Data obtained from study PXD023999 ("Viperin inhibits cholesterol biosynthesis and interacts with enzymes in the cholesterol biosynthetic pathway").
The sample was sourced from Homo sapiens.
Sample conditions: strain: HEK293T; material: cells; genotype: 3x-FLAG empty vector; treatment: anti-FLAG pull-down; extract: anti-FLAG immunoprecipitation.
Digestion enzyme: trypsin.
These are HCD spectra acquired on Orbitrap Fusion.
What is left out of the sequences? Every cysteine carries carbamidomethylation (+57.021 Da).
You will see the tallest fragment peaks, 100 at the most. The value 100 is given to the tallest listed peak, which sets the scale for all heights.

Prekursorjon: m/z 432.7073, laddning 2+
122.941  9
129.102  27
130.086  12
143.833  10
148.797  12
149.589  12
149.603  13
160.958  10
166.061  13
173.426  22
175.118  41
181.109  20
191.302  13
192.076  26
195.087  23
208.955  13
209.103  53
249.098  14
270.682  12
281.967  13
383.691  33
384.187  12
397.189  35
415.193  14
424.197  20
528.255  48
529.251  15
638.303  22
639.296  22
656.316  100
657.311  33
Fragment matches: 175.118 y1+; 181.109 a2+; 209.103 b2+; 397.189 y6++; 424.197 b4+; 528.255 y4+; 638.303 y5-H2O+; 639.296 y5-NH3+; 656.316 y5+
Putative peptide: AHQSHER
Posterior probability: 99%
Close rivals: none
Monoisotopic mass: 863.3998 Da
Error: +0.3 ppm
Bonds covered: 5 of 6
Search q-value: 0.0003
From protein: Paired amphipathic helix protein Sin3a (SIN3A, Q96ST3)
Protein positions: 1195-1201
Precursor neutral mass: 863.400 Da